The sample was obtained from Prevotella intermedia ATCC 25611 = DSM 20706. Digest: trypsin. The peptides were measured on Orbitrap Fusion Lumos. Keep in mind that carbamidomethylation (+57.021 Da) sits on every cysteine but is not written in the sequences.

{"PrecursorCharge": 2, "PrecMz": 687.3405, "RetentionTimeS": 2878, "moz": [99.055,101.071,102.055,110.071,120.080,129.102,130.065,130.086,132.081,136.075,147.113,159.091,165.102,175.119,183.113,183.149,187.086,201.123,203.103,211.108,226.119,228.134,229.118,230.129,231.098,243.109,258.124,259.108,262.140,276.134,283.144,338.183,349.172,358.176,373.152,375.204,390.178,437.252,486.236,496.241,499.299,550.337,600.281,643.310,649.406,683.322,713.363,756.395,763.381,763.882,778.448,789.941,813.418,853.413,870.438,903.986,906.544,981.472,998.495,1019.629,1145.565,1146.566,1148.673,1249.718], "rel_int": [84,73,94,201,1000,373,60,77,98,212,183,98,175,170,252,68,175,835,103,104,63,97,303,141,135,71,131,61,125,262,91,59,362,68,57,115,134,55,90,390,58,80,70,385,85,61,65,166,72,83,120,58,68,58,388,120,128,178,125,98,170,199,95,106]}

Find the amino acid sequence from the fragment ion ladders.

Precursor: m/z 687.3405; charge: 2+; neutral mass: 1372.666 Da.

y ions: C-terminus first, starting mass water plus a proton (19.018):
y1 147.113: +128.095 = K
y2 262.140: +115.027 = D
y3 349.172: +87.032 = S
y4 496.241: +147.069 = F
y5 643.310: +147.069 = F
y6 756.395: +113.085 = L/I
y7 870.438: +114.043 = N
y8 998.495: +128.057 = Q
y9 1145.565: +147.070 = F
Spacing between the final y ion and MH+: 228.11 = a gap that could be D + L/I, or E + V, or M + P

Sequence with mass gaps: [228.11]FQNLFFSDK. Mass does not tell L from I, so L stands for either.

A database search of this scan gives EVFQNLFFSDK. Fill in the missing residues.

228.11 Da is EV, whose residues add up to 228.111.
Calculated mass 1372.666 Da; observed 1372.666 Da.

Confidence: very strong
Fragment ions: 101.071 is imm. Q, 102.055 is a1, 120.080 is imm. F, 129.102 is y1-H2O, 130.086 is y1-NH3, 147.113 is y1, 201.123 is a2, 211.108 is b2-H2O, 228.134 is internal NL, 229.118 is b2, 243.109 is internal QN, 262.140 is y2, 276.134 is internal FQ, 349.172 is y3, 358.176 is b3-H2O, 375.204 is internal VFQ, 390.178 is internal FQN, 486.236 is b4-H2O, 496.241 is y4, 600.281 is b5-H2O, 643.310 is y5, 713.363 is b6-H2O, 756.395 is y6, 853.413 is y7-NH3, 870.438 is y7, 981.472 is y8-NH3, 998.495 is y8, 1145.565 is y9, 1146.566 is y9+i